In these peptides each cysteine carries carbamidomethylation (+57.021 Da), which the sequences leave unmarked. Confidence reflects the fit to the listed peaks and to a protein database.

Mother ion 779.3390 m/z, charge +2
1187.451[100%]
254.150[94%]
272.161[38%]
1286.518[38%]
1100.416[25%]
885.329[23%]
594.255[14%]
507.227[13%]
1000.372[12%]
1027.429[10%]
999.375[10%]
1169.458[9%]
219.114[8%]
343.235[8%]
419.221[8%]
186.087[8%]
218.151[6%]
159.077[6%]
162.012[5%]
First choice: ASIVSTNCMSCEAK
Conf.: very high
Modified residues: only the fixed ones
Elemental formula: C60H104N18O24S3
Calculated mass: 1556.6633 Da
Precursor mass error: +0.1 ppm
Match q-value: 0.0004
Source protein: Uncharacterized protein (THAPSDRAFT_268958, B8C3T7)
Residues whose order the peaks leave open: A1-S2, C8-M9, C11-E12, A13-K14
Peak assignments:
- 159.077: b2
- 218.151: y2
- 254.150: b3-18
- 272.161: b3
- 507.227: y4
- 594.255: y5
- 885.329: y7
- 999.375: y8
- 1000.372: y8 13C
- 1100.416: y9
- 1169.458: y10-18
- 1187.451: y10
- 1286.518: y11

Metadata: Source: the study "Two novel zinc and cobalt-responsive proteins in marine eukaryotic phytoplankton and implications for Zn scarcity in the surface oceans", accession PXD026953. Log-phase biomass pooled from duplicate cultures; SDS/HEPES lysis, DTT/iodoacetamide, magnetic bead (SP3-like) cleanup, overnight trypsin digestion; reverse-phase LC-MS/MS on a Q Exactive, technical triplicate injections, spectral counting. Conditions of this sample: organism: Thalassiosira pseudonana; strain: CCMP1335; material: whole cells; treatment: cobalt added (no zinc); time: log phase; medium: EDTA-buffered trace metal seawater medium. For digestion, trypsin was used. Spectra were acquired on Q Exactive.